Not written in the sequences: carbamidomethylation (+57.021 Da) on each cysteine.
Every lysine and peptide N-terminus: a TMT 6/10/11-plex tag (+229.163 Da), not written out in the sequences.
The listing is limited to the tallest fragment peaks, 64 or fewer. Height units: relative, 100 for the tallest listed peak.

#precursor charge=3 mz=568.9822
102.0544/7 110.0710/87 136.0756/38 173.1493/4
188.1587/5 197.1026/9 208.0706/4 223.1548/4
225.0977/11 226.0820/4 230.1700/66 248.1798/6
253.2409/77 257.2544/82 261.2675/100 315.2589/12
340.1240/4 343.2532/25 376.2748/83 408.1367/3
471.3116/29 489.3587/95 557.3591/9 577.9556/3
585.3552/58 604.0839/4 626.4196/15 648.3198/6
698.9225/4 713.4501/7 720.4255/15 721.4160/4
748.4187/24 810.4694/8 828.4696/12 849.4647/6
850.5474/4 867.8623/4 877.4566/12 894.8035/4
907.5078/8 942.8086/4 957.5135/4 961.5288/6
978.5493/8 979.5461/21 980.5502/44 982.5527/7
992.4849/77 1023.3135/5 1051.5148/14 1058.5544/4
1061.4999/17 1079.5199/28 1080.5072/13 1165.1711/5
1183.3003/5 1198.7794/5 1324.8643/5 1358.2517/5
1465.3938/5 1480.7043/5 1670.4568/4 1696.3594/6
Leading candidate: LQNYEDSHIK
Certainty: secure
Alternative assignments: none close
Modifications: only the fixed ones
Formula: C70[13C]8H123N17[15N]2O23
Intensity explained: 61%
Bond coverage: 9 of 9
From protein: arginine--tRNA ligase (MGAL_10B089618, A0A8B6FFP7)
Location: 300-309
Order taken from the database: none
Annotated peaks: 102.0544 is immonium E, 110.0710 is immonium H, 136.0756 is immonium Y, 197.1026 is internal-SH-CO, 225.0977 is internal-SH, 230.1700 is cleaved tag, 315.2589 is a1, 340.1240 is internal-DSH, 343.2532 is b1, 376.2748 is y1, 408.1367 is internal-YED, 471.3116 is b2, 489.3587 is y2, 557.3591 is a3, 585.3552 is b3, 626.4196 is y3, 713.4501 is y4, 720.4255 is a4, 748.4187 is b4, 810.4694 is y5-H2O, 828.4696 is y5, 849.4647 is a5, 877.4566 is b5, 957.5135 is y6, 992.4849 is b6, 1061.4999 is b7-H2O, 1079.5199 is b7

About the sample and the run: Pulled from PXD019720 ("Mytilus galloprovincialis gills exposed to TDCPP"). The sample was obtained from Mytilus galloprovincialis. Conditions of this sample: run type: fraction series; material: gills; mixed conditions: control, solvent control (acetone) and TDCPP 10 µg/L at 7 and 28 days; extract: high pH reversed-phase peptide fraction; fraction: fraction 4. The proteins were cleaved with trypsin. Instrument: LTQ Orbitrap Elite.